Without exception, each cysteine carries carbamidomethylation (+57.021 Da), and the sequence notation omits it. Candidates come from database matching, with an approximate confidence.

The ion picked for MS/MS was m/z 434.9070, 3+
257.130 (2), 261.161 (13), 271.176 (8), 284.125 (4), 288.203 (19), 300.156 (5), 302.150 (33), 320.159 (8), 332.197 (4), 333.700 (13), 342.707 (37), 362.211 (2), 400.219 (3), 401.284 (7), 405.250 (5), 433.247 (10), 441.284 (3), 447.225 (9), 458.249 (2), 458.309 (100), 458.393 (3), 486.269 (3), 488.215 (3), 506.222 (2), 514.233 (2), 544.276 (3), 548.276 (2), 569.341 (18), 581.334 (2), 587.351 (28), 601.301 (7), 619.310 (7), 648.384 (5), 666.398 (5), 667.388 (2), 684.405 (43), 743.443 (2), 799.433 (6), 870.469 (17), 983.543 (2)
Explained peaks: 288.203 y2 +IR | 401.284 y3 +I | 458.309 y4 +G | 587.351 y5 +E | 684.405 y6 +P | 342.707 y6++ | 799.433 y7 +D | 400.219 y7++ | 870.469 y8 +A | 320.159 b3 +ATF | 433.247 b4 +I | 619.310 b6 +AD | 271.176 y2-NH3 | 441.284 y4-NH3 | 569.341 y5-H2O | 666.398 y6-H2O | 333.700 y6-H2O++ | 302.150 b3-H2O | 486.269 b5-H2O | 601.301 b6-H2O | 405.250 a4 | 261.161 internal FI | 284.125 internal ADP | 300.156 internal IAD | 332.197 internal FIA | 362.211 internal TFI | 447.225 internal FIAD
Assignment: ATFIADPEGIIR
Confidence: secure
Molecular formula: C59H95N15O18; Error: +0.9 ppm; Bond coverage: 8 of 11; Organism: Myxococcus xanthus; Neutral mass: 1301.699 Da

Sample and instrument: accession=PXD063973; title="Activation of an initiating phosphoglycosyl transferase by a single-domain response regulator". The material is from Myxococcus xanthus DK 1622. Experimental condition: strain: DK1622 background; material: cells. Enzyme: trypsin. Setup: Orbitrap Exploris 480, HCD.